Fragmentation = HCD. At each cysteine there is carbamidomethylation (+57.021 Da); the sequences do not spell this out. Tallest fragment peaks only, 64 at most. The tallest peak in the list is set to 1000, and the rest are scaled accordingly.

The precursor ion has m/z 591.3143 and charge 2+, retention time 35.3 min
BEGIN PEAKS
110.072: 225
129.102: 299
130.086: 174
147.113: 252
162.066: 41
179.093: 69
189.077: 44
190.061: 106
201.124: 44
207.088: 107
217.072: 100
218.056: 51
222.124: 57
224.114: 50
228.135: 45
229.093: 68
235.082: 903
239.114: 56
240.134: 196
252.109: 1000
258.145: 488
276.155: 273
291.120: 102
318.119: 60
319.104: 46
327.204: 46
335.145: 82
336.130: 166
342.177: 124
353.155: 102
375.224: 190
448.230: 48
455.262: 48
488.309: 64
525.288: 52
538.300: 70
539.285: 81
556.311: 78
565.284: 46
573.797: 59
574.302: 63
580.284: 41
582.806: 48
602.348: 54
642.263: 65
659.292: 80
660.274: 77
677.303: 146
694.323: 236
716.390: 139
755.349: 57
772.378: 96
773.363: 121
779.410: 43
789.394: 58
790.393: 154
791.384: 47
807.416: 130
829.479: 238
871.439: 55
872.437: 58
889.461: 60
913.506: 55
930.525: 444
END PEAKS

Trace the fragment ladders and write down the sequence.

For the precursor at m/z 591.3143 in charge state 2+, the neutral mass is 1180.614 Da.

y-ion series, C-terminus onward, starting at 19.018 (water plus a proton):
y1 147.113: +128.095 = K
y2 276.155: +129.042 = E
y3 375.224: +99.069 = V
y4 488.309: +113.085 = L/I
y5 602.348: +114.039 = N
y6 716.390: +114.042 = N
y7 829.479: +113.089 = L/I
y8 930.525: +101.046 = T
Last y ion to MH+: 251.10 = possibly H + N

Take a proton (1.007) as the start and read the b series from the N-terminus:
b2 252.109: +251.102 = possibly H + N
b3 353.155: +101.046 = T
b5 580.284: +227.129 = possibly A + R, or L/I + N, or Q + V
b6 694.323: +114.039 = N
b7 807.416: +113.093 = L/I
Taking water and the last b ion from MH+ leaves 356.19 = an unresolved gap

What the steps support is {251.102}TLNNLVEK; they leave the rest open. Read L as L or I.

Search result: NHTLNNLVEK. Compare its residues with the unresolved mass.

- NH: calculated 251.102, observed 251.102
The whole peptide comes to 1180.620 Da, against 1180.614 measured.

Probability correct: 0.99
Interpreted peaks:
mz,ion
147.113,y1
276.155,y2
375.224,y3
488.309,y4
602.348,y5
716.390,y6
829.479,y7
930.525,y8
252.109,b2
353.155,b3
580.284,b5
694.323,b6
807.416,b7
129.102,y1-H2O
130.086,y1-NH3
258.145,y2-H2O
913.506,y8-NH3
525.288,y9-H2O++
235.082,b2-NH3
335.145,b3-H2O
336.130,b3-NH3
448.230,b4-H2O
677.303,b6-NH3
789.394,b7-H2O
790.393,b7-NH3
889.461,b8-NH3
224.114,a2
582.806,p-NH3++
228.135,int LN
229.093,int NN
239.114,int HT
327.204,int NLV
342.177,int LNN
455.262,int LNNL
110.072,Imm-H